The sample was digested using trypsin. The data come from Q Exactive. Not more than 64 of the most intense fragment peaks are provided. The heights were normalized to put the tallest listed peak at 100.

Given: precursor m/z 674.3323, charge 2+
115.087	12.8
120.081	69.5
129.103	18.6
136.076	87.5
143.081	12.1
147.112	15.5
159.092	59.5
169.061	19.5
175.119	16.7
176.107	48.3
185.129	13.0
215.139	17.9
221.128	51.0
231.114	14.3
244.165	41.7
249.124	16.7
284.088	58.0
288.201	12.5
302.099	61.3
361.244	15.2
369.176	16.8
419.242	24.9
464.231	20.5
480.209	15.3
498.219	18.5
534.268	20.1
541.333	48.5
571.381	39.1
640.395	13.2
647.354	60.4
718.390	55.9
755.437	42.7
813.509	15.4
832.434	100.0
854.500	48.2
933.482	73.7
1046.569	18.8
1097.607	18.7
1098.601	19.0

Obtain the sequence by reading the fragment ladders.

The 2+ precursor at m/z 674.3323 corresponds to a neutral mass of 1346.650 Da.

Reading from the C-terminal end, the y series starts at water plus a proton (19.018):
y1 175.119: +156.101 = R
y2 288.201: +113.082 = L/I
y3 419.242: +131.041 = M
y4 534.268: +115.026 = D
y5 647.354: +113.086 = L/I
y6 718.390: +71.036 = A
y7 832.434: +114.044 = N
y8 933.482: +101.048 = T
y9 1046.569: +113.087 = L/I
Taking the last y ion from MH+ leaves 301.09 = maybe D + W; order not shown

Putting the steps together: [301.09]LTNALDMLR. This is not a full sequence. Mass does not tell L from I, so L stands for either.

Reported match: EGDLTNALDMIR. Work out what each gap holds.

The gap of 301.09 is EGD, calculated 301.091.
Calculated mass 1346.650 Da; observed 1346.650 Da.

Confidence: firm
Annotated peaks:
- b_2-H2O, 169.06
- y_1, 175.12
- AL internal, 185.13
- LT internal, 215.14
- b_3-H2O, 284.09
- y_2, 288.20
- b_3, 302.10
- y_3, 419.24
- b_5-H2O, 498.22
- y_4, 534.27
- y_5, 647.35
- y_6, 718.39
- y_7, 832.43
- y_8, 933.48
- y_9, 1046.57